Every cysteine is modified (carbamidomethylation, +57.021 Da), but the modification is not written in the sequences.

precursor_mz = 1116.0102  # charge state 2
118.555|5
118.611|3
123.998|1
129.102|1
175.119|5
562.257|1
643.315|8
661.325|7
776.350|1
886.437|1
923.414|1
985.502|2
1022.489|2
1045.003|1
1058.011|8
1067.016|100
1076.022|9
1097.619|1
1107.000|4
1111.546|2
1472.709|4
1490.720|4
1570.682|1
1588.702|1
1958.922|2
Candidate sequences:
  RGTGGVDTAAVGS[+79.9663]VFDVSNADR (prob. 0.90)
Share of listed intensity explained: 83%; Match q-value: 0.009; Protein: Creatine kinase M-type (CKM, P06732); Protein positions: 320-341; Precursor neutral mass: 2230.006 Da; Stretches of unproven order: R1-D7, T8-A10, G12-S13, S18-D21
Peak assignments: y1 175.12; y5 562.26; b7 643.32; y6 661.33; y7 776.35; b10 886.44; y8 923.41; b11 985.50; y9 1022.49; prec-H3PO4++ 1067.02; prec-H2O++ 1107.00; b13-H3PO4 1111.55; b16-H3PO4 1472.71; y15-H3PO4 1490.72; b16 1570.68; y15 1588.70; b21-H3PO4 1958.92

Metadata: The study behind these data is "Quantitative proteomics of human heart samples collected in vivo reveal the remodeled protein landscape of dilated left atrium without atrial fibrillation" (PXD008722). The analysed material came from Homo sapiens. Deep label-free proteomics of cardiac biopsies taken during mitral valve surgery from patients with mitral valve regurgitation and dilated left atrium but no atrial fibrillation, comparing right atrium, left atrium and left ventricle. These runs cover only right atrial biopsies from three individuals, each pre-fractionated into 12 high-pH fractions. Experimental condition: material: right atrium biopsy; clinical group: mitral valve regurgitation; fraction: 10. For digestion, trypsin was used. The mass spectrometer used was Q Exactive, with HCD as the fragmentation method.